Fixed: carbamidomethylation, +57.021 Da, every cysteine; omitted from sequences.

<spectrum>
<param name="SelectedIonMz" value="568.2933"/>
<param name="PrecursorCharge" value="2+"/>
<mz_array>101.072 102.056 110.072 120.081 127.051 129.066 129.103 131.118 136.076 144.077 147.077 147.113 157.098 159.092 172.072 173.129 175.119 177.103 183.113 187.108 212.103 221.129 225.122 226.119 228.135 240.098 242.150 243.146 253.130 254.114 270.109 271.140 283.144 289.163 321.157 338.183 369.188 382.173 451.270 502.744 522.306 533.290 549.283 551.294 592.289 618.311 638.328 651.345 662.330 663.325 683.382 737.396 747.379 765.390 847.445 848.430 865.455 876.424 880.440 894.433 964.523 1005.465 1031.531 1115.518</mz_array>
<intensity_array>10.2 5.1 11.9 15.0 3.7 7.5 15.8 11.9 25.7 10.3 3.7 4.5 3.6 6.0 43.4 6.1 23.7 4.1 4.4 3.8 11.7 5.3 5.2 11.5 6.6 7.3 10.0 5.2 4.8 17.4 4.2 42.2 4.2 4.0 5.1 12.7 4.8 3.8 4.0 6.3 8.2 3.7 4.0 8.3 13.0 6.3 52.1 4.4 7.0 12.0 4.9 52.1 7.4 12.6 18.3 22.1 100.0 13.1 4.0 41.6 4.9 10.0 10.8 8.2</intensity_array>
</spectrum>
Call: NGVQVSNVYR
Certainty: 0.90
PTMs: none
Molecular formula: C48H78N16O16
Theoretical neutral mass: 1134.5782 Da
Matched intensity: 60%
Bonds covered: 7 of 9
From protein: Ribokinase (Tb11.03.0090, Q387E8)
Organism: Trypanosoma brucei
Order not fixed by the main ion series: N1-G2, N7-V8
Explained peaks: 101.07 immonium Q; 129.10 GV-CO internal; 136.08 immonium Y; 144.08 a2; 157.10 GV internal; 172.07 b2; 175.12 y1; 187.11 VS internal; 228.14 VQ internal; 243.15 a3; 253.13 b3-H2O; 254.11 b3-NH3; 271.14 b3; 321.16 y2-NH3; 338.18 y2; 382.17 b4-NH3; 551.29 y4; 638.33 y5; 737.40 y6; 847.45 y7-H2O; 848.43 y7-NH3; 865.46 y7; 964.52 y8

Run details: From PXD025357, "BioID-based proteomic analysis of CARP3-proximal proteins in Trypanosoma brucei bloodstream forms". Taxon: Trypanosoma brucei. Experimental condition: material: cells; time: bloodstream form. Digestion: trypsin. The experiment used Q Exactive as its mass spectrometer. Processing: isotope clusters collapsed and converted to charge 1; other peaks left as measured.